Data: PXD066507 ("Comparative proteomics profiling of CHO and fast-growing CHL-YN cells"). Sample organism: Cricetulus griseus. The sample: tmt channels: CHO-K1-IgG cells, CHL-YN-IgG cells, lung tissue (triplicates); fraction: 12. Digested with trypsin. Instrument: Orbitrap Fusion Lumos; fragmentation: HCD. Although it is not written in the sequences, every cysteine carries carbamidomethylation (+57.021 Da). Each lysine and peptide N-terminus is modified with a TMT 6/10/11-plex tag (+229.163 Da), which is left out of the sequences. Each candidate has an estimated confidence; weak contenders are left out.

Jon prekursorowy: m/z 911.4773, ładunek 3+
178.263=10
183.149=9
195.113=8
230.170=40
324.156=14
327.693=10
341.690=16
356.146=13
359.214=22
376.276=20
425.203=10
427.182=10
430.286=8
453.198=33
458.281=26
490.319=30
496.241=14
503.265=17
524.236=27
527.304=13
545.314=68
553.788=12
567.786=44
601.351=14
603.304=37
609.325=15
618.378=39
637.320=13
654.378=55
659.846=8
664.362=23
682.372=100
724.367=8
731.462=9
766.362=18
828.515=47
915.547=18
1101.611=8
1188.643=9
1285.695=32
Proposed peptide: EVSHPPEEALEPSGESPIQNK [confident]
PTMs: only the fixed ones
Chemical formula: C113[13C]8H192N28[15N]2O41
Monoisotopic mass: 2731.4070 Da
Mass error: +1.1 ppm
Matched intensity: 89%
Bonds covered: 17 of 20
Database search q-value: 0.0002
Stretches of unproven order: P5-E7, G14-E15
Identified fragments: 682.372 b4, 545.314 b3, 654.378 a4, 828.515 y5, 567.786 b8^2, 230.170 tag ion, 618.378 y3, 603.304 b9^2, 453.198 int(PPEE), 1285.695 y10, 490.319 y2, 524.236 int(PPEEA), 458.281 b2, 664.362 b4-H2O, 359.214 b1, 376.276 y1, 915.547 y6, 503.265 b7^2, 341.690 b4^2, 324.156 int(PPE), 601.351 y3-NH3, 637.320 int(PPEEAL), 356.146 int(PEE), 527.304 b3-H2O, 427.182 int(PEEA), 731.462 y4, 1188.643 y9, 659.846 b10^2, 195.113 int(PP), 1101.611 y8, 724.367 b11^2, 430.286 a2